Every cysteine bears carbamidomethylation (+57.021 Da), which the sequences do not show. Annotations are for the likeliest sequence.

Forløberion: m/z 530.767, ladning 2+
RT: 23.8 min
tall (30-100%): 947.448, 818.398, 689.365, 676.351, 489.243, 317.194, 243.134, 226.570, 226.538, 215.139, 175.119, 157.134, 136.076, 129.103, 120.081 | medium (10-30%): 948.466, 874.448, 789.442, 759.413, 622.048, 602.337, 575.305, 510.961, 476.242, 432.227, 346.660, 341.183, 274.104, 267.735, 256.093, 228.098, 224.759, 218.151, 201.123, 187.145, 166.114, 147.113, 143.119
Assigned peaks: {"175.119": "y1 +R", "317.194": "y3 +AA", "432.227": "y4 +D", "489.243": "y5 +G", "602.337": "y6 +L", "818.398": "y8 +SE", "947.448": "y9 +E", "243.134": "b2 +IE", "215.139": "a2"}
Putative IDs:
#1 IESELGDAAR (98%)
Formula: C43H73N13O18
Calculated monoisotopic mass: 1059.5197 Da
Bond coverage: 7 of 9
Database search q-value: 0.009
Neutral mass: 1059.519 Da
Order not shown by the fragments: S3-E4

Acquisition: Proteins run on SDS-PAGE (short or long migration), excised from a single band, with or without cysteine reduction/alkylation, trypsin digestion; Orbitrap Exploris 480 data-dependent acquisition. Protease used: trypsin. Fragment spectra were generated by HCD and measured on Orbitrap Exploris 480.